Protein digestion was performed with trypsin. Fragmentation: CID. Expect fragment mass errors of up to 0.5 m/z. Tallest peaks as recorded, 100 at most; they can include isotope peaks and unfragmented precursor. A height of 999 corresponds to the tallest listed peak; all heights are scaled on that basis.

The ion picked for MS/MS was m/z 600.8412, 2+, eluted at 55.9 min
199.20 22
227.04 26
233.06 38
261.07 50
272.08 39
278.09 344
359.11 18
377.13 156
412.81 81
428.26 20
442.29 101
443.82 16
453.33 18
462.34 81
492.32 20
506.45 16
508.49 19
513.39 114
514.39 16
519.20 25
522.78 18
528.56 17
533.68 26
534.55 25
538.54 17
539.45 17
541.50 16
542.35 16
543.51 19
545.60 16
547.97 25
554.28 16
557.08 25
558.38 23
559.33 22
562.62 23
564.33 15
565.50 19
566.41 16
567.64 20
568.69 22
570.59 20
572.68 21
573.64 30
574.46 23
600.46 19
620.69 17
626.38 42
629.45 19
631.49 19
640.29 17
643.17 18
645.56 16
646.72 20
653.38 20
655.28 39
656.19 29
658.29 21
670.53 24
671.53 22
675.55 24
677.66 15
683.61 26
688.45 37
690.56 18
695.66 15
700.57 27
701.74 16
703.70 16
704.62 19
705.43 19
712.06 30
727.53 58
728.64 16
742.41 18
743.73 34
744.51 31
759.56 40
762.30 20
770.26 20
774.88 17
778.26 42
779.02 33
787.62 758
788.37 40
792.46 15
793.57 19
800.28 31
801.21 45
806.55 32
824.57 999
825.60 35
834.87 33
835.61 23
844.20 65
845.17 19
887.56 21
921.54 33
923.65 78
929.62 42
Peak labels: 442.29 y4 | 513.39 y5 +A | 626.38 y6 +I | 727.53 y7 +T | 824.57 y8 +P | 412.81 y8^2 | 923.65 y9 +V | 462.34 y9^2 | 278.09 b2 +YN | 377.13 b3 +V | 688.45 b6 +PTI | 759.56 b7 +A | 929.62 b9 +GL | 806.55 y8-18 | 261.07 b2-17 | 558.38 b5-17 | 514.39 y5 M+1 | 728.64 y7 M+1 | 825.60 y8 M+1
Ranked matches:
1) YNVPTIAGLPR 0.99
Elemental formula: C55H89N15O15
Mass error: +1.3 ppm
Intensity explained: 47%
Measured neutral mass: 1199.668 Da
Residues the ladder does not order: Y1-N2, G8-L9, P10-R11